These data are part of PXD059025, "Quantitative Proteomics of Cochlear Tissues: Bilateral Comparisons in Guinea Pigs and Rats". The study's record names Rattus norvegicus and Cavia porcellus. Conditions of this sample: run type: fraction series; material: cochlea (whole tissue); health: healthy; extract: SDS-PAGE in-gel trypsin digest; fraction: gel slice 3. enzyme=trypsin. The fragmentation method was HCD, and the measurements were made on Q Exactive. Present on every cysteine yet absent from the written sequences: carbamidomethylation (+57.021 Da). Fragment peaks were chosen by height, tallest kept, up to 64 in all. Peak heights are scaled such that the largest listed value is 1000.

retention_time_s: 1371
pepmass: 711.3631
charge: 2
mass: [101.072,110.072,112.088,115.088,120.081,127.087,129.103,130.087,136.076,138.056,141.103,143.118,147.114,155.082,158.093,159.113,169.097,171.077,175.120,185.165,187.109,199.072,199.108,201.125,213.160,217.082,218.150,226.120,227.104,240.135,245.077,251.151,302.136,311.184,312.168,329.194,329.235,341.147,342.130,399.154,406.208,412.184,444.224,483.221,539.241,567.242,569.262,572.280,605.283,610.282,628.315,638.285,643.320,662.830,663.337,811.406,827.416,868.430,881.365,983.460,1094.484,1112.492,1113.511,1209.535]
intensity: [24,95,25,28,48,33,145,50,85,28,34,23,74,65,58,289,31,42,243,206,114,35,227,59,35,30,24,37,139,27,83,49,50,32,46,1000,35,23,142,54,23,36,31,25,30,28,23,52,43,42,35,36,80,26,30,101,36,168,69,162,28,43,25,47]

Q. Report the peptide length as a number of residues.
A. 14 residues in total.

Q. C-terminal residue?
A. The residue is arginine (R).

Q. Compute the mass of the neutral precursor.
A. Applying (m/z − 1.00728) × 2 yields 1420.712 Da.

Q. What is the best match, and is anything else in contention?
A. VIPEDGPAAQDPGR [near certain]

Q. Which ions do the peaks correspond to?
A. y3+ 329.194; y1+ 175.120; internal PE-CO 199.108; a2+ 185.165; y9+ 868.430; y10+ 983.460; internal PED 342.130; internal PE 227.104; y8+ 811.406; internal ED 245.077; y6+ 643.320; internal GP 155.082; y1-NH3+ 158.093; internal PEDG 399.154; y5+ 572.280; y12+ 1209.535; y3-NH3+ 312.168; y12++ 605.283; y11+ 1112.492; internal GPA 226.120; internal AQDP 412.184; b2+ 213.160; internal PA-CO 141.103; internal GP-CO 127.087; y3-H2O+ 311.184; y4+ 444.224; internal PA 169.097; internal ED-CO 217.082; y11-H2O+ 1094.484; internal PEDGPA 567.242; internal PAA 240.135; y10-H2O++ 483.221; imm(R-NH3) 112.088; imm(Q) 101.072; y8++ 406.208; internal QDP 341.147

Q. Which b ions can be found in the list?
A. b2.